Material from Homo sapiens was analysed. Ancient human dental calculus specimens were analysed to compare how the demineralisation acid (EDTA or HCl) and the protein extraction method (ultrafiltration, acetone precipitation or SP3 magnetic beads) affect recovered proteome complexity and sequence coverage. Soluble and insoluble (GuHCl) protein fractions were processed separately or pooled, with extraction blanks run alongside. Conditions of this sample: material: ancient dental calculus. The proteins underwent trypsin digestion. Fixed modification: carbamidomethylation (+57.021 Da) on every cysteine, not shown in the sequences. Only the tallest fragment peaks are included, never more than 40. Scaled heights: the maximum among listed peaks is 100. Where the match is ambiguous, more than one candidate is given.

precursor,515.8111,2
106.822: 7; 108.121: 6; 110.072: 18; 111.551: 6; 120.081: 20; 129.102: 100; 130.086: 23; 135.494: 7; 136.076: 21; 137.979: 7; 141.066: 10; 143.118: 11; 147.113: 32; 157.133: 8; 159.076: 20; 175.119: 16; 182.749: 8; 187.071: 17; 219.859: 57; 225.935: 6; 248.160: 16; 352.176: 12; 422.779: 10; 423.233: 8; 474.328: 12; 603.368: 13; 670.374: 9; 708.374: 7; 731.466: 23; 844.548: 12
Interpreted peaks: 147.113 = y1 | 248.160 = y2 | 474.328 = y4 | 603.368 = y5 | 731.466 = y6 | 844.548 = y7 | 422.779 = y7^2+ | 187.071 = b2 | 670.374 = b6 | 129.102 = y1-H2O | 130.086 = y1-NH3 | 159.076 = a2
ID: GELKQ[+0.9840]LLTK (99%)
PTMs: deamidation on Q5
Precursor mass error: +0.6 ppm
Cleavages seen: 7 of 8
Taxon: Homo sapiens